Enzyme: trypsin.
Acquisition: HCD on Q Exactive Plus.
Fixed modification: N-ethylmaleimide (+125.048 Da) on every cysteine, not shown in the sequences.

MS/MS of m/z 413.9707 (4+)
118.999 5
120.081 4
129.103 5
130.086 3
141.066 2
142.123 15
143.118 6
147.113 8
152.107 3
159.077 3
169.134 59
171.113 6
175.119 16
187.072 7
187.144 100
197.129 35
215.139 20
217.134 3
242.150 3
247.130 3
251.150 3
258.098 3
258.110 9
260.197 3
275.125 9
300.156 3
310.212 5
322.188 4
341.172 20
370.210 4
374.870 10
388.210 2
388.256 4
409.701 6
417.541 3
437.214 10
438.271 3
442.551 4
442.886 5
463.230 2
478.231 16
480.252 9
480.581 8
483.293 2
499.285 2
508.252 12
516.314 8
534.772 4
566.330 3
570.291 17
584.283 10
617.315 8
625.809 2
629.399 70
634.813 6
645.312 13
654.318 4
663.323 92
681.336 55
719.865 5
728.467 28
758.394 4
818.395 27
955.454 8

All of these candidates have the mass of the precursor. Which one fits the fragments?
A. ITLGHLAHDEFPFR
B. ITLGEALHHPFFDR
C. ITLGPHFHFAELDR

The answer is B, ITLGEALHHPFFDR. Matched b and y ions stand at 8 for A, 16 for B and 9 for C.

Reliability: 99%
Fragment annotation: 175.119 [y1+], 437.214 [y3+], 584.283 [y4+], 681.336 [y5+], 341.172 [y5++], 818.395 [y6+], 409.701 [y6++], 955.454 [y7+], 478.231 [y7++], 534.772 [y8++], 570.291 [y9++], 634.813 [y10++], 663.323 [y11++], 442.551 [y11+++], 719.865 [y12++], 215.139 [b2+], 625.809 [y10-H2O++], 654.318 [y11-H2O++], 197.129 [b2-H2O+], 310.212 [b3-H2O+], 187.144 [a2+], 143.118 [int(LG-CO)], 159.077 [int(GE-CO)], 171.113 [int(LG)], 187.072 [int(GE)], 247.130 [int(HH-CO)], 251.150 [int(LH)], 258.110 [int(GEA)], 275.125 [int(HH)], 300.156 [int(LGE)], 322.188 [int(ALH)], 388.210 [int(LHH)], 120.081 [immonium F], 442.886 [y11+++ isotope]